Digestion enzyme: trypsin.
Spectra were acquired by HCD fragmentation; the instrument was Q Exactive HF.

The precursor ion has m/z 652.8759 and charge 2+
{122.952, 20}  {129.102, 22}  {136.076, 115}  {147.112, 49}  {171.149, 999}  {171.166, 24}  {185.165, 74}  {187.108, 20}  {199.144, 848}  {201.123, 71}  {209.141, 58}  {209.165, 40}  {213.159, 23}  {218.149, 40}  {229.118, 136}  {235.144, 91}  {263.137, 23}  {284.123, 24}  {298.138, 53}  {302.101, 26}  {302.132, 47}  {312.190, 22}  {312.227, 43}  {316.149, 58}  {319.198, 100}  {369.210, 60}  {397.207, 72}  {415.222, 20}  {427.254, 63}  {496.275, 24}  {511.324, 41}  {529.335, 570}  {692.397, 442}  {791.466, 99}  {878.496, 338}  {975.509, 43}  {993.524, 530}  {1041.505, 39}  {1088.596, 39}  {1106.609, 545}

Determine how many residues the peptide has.
Peptide length = 12 residues.

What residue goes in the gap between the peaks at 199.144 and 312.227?
They sit 113.083 apart, and that matches leucine or isoleucine (L/I) (residue mass 113.084).

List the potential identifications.
VVIDSVYPLTAK
Confidence: 99%

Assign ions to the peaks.
147.112 -> y(1) | 218.149 -> y(2) | 319.198 -> y(3) | 529.335 -> y(5) | 692.397 -> y(6) | 791.466 -> y(7) | 878.496 -> y(8) | 993.524 -> y(9) | 1106.609 -> y(10) | 199.144 -> b(2) | 312.227 -> b(3) | 427.254 -> b(4) | 129.102 -> y(1)-H2O | 201.123 -> y(2)-NH3 | 511.324 -> y(5)-H2O | 975.509 -> y(9)-H2O | 1088.596 -> y(10)-H2O | 496.275 -> b(5)-H2O | 171.149 -> a(2) | 185.165 -> int(VI-CO) | 187.108 -> int(SV) | 213.159 -> int(VI) | 229.118 -> int(ID) | 235.144 -> int(VY-CO) | 263.137 -> int(VY) | 284.123 -> int(DSV-H2O) | 298.138 -> int(IDS-H2O) | 302.132 -> int(DSV) | 312.190 -> int(PLT) | 316.149 -> int(IDS) | 136.076 -> Y immonium

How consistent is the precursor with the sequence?
The calculated m/z comes out at 652.8767, for an error of -1.2 ppm.

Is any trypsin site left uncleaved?
None were missed.